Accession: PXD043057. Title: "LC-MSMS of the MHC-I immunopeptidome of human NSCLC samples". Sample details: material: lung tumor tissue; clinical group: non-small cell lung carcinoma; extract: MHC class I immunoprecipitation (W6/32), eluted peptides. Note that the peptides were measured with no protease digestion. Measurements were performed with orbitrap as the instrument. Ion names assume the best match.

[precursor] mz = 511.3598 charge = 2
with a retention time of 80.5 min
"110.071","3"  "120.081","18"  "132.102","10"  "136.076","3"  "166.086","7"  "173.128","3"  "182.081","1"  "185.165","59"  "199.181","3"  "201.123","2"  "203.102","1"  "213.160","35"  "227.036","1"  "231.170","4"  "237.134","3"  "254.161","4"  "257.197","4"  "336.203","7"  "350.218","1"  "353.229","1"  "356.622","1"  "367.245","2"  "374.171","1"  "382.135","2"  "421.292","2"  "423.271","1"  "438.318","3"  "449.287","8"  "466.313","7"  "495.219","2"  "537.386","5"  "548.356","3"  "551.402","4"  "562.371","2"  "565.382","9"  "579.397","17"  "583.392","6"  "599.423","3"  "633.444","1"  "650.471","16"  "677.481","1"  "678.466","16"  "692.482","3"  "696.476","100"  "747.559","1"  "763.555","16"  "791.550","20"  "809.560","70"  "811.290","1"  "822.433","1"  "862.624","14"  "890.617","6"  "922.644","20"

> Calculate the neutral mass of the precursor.
Mass (neutral) 1020.705 Da, computed as (m/z − 1.00728) × 2.

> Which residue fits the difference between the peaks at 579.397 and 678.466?
The gap comes to 99.069. The residue that fits is valine (V), residue mass 99.068.

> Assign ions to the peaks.
132.102 is y1 +L; 231.170 is y2 +V; 599.423 is y5 +RVL; 696.476 is y6 +P; 809.560 is y7 +L; 922.644 is y8 +L; 213.160 is b2 +VL; 579.397 is b5 +LPR; 678.466 is b6 +V; 791.550 is b7 +L; 890.617 is b8 +V; 562.371 is b5-NH3; 185.165 is a2; 551.402 is a5; 650.471 is a6; 763.555 is a7; 862.624 is a8; 254.161 is int(PR); 353.229 is int(PRV); 367.245 is int(LPR); 466.313 is int(LPRV); 565.382 is int(PRVLV)

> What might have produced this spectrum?
VLLPRVLVL (very high, 99%)

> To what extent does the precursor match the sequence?
Against the calculated m/z of 511.3602, the error is -0.9 ppm.

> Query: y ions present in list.
y1, y2, y5, y6, y7 and y8.